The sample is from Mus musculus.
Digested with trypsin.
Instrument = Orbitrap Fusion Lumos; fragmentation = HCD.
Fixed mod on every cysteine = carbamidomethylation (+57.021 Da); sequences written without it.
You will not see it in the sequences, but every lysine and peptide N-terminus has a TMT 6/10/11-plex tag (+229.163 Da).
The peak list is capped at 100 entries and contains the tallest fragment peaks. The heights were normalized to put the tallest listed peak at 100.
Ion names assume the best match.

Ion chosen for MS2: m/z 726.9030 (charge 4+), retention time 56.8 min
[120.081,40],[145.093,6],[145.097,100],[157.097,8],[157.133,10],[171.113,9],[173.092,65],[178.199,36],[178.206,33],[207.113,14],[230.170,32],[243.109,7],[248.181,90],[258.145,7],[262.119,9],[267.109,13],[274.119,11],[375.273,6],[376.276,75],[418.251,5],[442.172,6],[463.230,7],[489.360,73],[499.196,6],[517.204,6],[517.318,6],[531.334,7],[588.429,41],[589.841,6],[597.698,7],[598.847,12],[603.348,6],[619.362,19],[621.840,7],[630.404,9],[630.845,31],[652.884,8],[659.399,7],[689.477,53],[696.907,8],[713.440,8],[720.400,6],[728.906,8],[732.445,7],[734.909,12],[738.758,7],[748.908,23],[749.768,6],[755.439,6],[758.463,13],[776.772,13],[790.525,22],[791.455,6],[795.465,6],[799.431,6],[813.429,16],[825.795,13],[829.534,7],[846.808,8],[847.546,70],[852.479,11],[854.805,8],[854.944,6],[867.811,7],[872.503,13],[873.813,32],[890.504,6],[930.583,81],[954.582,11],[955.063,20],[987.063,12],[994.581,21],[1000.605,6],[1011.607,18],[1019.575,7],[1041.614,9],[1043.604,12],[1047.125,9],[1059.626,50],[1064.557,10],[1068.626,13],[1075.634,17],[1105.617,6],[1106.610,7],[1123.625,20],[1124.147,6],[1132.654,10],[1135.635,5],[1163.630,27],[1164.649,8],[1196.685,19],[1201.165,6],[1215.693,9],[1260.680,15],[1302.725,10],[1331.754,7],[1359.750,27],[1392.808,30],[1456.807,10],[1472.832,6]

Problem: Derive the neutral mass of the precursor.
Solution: 2903.583 Da, calculated as (m/z − 1.00728) × 4.

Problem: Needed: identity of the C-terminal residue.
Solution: Lysine (K).

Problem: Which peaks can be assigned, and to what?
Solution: 376.276 -> y1 +K, 489.360 -> y2 +I, 588.429 -> y3 +V, 689.477 -> y4 +T, 790.525 -> y5 +T, 847.546 -> y6 +G, 994.581 -> y7 +M(ox), 1123.625 -> y8 +E, 1260.680 -> y9 +H, 630.845 -> y9^2, 1359.750 -> y10 +V, 1456.807 -> y11 +P, 728.906 -> y11^2, 659.399 -> b5, 829.534 -> y6-H2O, 930.583 -> y7-CH4SO, 1059.626 -> y8-CH4SO, 1105.617 -> y8-H2O, 1196.685 -> y9-CH4SO, 598.847 -> y9-CH4SO^2, 621.840 -> y9-H2O^2, 1392.808 -> y11-CH4SO, 696.907 -> y11-CH4SO^2, 720.400 -> y11-NH3^2, 243.109 -> int. NGA, 258.145 -> int. IGS, 463.230 -> int. PVHE, 120.081 -> imm. F, 230.170 -> intact tag, 1106.610 -> y8-H2O isotope

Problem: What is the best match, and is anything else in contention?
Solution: TAIGSFNGALSTVPVHEM(ox)GTTVIK [very strong, 99%]

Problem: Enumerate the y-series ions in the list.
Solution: y1, y2, y3, y4, y5, y6, y7, y8, y9, y10 and y11.

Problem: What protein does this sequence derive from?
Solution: Acetyl-CoA acetyltransferase, cytosolic (Acat2, Q8CAY6), residues 16 to 39 (not unique: other genes encoding it, 1).

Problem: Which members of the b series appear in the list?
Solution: b5.